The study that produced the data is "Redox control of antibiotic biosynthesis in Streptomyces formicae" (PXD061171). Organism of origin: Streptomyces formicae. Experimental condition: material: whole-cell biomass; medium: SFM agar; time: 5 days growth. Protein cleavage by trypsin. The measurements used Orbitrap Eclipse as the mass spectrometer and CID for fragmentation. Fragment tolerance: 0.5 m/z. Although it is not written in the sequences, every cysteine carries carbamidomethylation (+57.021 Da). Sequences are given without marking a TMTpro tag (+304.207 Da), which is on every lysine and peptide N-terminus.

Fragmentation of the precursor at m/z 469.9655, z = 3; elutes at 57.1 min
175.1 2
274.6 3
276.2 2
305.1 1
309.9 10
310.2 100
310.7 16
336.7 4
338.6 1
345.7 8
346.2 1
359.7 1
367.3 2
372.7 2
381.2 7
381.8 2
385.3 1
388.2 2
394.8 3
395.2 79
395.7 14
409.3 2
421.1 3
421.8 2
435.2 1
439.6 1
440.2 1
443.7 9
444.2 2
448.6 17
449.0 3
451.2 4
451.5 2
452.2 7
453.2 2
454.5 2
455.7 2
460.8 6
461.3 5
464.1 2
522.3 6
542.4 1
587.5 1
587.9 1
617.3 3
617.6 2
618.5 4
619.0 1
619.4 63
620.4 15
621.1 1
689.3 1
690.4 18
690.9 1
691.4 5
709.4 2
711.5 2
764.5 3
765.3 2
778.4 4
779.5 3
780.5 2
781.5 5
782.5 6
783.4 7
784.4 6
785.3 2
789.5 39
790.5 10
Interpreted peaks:
* 522.3 = y2
* 619.4 = y3
* 310.2 = y3(2+)
* 690.4 = b4
* 345.7 = b4(2+)
* 789.5 = b5
* 395.2 = b5(2+)
* 443.7 = b6(2+)
* 620.4 = y3 isotope
* 790.5 = b5 isotope
Possible identities: {"GITNVPAK": "99%"}
Elemental formula: C51[13C]14H112N12[15N]4O17; Monoisotopic mass: 1406.8742 Da; Mass error: +0.3 ppm; Cleavages seen: 3 of 7; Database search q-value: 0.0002; From protein: Secreted protein (KY5_5677c, A0A291QGY2); Position in protein: 39-46; Residues whose order the peaks leave open: G1-N4, A7-K8